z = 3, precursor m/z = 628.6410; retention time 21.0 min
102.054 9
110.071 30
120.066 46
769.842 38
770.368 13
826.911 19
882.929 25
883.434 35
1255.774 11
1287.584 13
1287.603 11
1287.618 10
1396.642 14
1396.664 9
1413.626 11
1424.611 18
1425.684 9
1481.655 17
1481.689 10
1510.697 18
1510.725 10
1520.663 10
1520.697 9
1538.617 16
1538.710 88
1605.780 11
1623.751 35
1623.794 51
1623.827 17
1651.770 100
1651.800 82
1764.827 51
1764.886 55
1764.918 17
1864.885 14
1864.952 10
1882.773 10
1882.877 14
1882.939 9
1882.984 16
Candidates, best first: {"LPGPHYYTWGDHGGIIT": 0.90}
Elemental formula: C89H122N22O24
Calculated mass: 1882.9002 Da
Intensity explained: 52%
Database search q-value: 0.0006
Species: Homo sapiens
Order not fixed by the main ion series: L1-D11
Assignments:
* 102.054 = y1-H2O
* 110.071 = imm H
* 120.066 = y1
* 769.842 = b14^2+
* 882.929 = b16^2+
* 883.434 = b16^2+ M+1
* 1287.584 = b11
* 1396.642 = a12
* 1424.611 = b12
* 1481.655 = b13
* 1510.697 = a14
* 1520.663 = b14-H2O
* 1538.710 = b14
* 1651.770 = b15
* 1764.827 = b16

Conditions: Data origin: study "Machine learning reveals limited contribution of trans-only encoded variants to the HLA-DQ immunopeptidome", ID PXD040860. The sample material stems from Homo sapiens. Recorded for this sample: run type: fraction series; strain: IHW09090; material: HLA-homozygous B lymphoblastoid cells; medium: RPMI with 15% fetal bovine serum and sodium pyruvate; extract: HLA-DQ-bound peptides (SPVL3 antibody affinity eluate); fraction: RP-HPLC fraction 22. A protease was not used on the sample before the peptides were measured. Instrument | TripleTOF 5600.